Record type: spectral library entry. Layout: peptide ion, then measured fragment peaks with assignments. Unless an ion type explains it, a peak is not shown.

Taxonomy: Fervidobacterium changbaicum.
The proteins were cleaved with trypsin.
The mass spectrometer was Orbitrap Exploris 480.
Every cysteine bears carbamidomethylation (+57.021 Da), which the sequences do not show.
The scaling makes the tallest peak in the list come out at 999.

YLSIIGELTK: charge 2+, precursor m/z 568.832
129.1028	122	y(1)-18
130.0862	24	y(1)-17
136.0756	999	immonium Y
147.1134	78	y(1)
173.1287	74	internal LS-28
183.1124	55	internal LS-18
187.1444	86	internal LT-28
201.1238	57	internal LS
215.1398	98	internal LT
248.1607	86	y(2)
249.1599	710	a(2)
277.1553	139	b(2)
300.1557	80	internal IGE
314.2086	33	internal LSI
346.1767	114	b(3)-18
361.2448	81	y(3)
364.1886	66	b(3)
472.2742	41	y(4)-18
547.3076	153	y(5)
660.3926	210	y(6)
773.4797	54	y(7)
860.5090	551	y(8)
973.5939	53	y(9)
Estimated probability: 99%

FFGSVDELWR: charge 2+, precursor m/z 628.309
120.0807	999	immonium F
159.0918	21	immonium W
175.1185	110	y(1)
205.0990	20	internal FG
267.1494	311	a(2)
295.1440	55	b(2)
352.1637	26	b(3)
361.2010	26	y(2)
474.2807	43	y(3)
603.3270	110	y(4)
718.3522	91	y(5)
817.4204	50	y(6)
904.4503	56	y(7)
961.4739	580	y(8)
1108.5259	100	y(9)
Estimated probability: 99%

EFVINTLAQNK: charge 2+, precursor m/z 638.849
120.0807	999	immonium F
129.1021	311	y(1)-18
130.0866	60	y(1)-17
147.1125	105	y(1)
200.1393	79	internal IN-28
216.0971	117	internal NT
228.1356	51	internal IN
249.1233	720	a(2)
259.1077	169	b(2)-18
261.1568	182	y(2)
277.1186	628	b(2)
329.1812	74	y(6)-17^2
358.1744	160	b(3)-18
372.1874	90	y(3)-17
376.1892	133	b(3)
389.2140	90	y(3)
460.2514	250	y(4)
573.3348	137	y(5)
674.3781	188	y(6)
771.3973	141	y(7)-17
788.4285	458	y(7)
884.4887	87	y(8)-17
901.5101	370	y(8)
1000.5757	197	y(9)
Estimated probability: 99%

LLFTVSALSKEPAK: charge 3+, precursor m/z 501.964
120.0806	999	immonium F
129.1020	386	y(1)-18
130.0858	151	y(1)-17
147.1123	354	y(1)
199.1803	853	a(2)
201.1225	218	y(2)-17
218.1501	122	y(2)
227.1759	320	b(2)
240.1339	67	internal VSA-18
258.1438	126	internal VSA
315.2025	219	y(3)
465.7637	107	y(9)^2
565.8210	140	y(11)^2
639.3600	186	y(12)^2
659.3720	199	y(6)
772.4512	140	y(7)
843.4938	127	y(8)
930.5217	520	y(9)
1029.5811	89	y(10)
1030.5923	116	y(10)+i
Estimated probability: 99%

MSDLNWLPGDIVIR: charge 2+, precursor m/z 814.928
175.1184	126	y(1)
334.1070	161	b(3)
500.3572	92	y(4)
769.4521	999	y(7)
882.5397	361	y(8)
1068.6205	211	y(9)
1182.6591	103	y(10)
Estimated probability: 99%